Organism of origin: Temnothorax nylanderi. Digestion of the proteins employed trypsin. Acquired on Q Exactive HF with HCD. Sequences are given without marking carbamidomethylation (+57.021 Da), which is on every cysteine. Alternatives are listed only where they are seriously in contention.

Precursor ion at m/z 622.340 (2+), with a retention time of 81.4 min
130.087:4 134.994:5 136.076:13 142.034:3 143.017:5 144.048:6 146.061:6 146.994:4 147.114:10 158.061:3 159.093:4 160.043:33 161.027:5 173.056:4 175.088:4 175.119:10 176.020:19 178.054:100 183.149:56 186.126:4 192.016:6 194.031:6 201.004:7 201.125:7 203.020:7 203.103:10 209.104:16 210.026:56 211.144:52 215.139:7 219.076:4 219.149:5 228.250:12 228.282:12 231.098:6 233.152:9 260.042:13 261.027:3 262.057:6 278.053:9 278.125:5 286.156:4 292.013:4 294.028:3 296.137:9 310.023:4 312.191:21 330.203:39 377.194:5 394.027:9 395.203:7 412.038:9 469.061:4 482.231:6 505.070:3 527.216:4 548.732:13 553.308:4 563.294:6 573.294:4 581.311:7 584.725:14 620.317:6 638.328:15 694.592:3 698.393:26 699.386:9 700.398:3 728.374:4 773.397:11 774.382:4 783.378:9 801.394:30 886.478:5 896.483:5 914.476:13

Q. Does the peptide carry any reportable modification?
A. No, nothing to report.

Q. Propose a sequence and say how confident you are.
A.
1) AHSVSVGYIPLT	99%

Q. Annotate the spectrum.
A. 136.076 immonium Y, 209.104 b(2), 215.139 y(2)-H2O, 233.152 y(2), 278.125 b(3)-H2O, 296.137 b(3), 312.191 y(3)-H2O, 330.203 y(3), 377.194 b(4)-H2O, 395.203 b(4), 482.231 b(5), 553.308 a(6), 563.294 b(6)-H2O, 581.311 b(6), 620.317 b(7)-H2O, 638.328 b(7), 773.397 a(8), 783.378 b(8)-H2O, 801.394 b(8), 886.478 a(9), 914.476 b(9)

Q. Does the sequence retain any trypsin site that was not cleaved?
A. None present.

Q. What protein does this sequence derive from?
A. Protein phosphatase 1B isoform X1 (LOC112455749, A0A6J1PWF0, Temnothorax curvispinosus), residues 366 to 377 (not unique: other genes encoding it, 1).

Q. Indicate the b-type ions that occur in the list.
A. b2, b3, b4, b5, b6, b7, b8 and b9.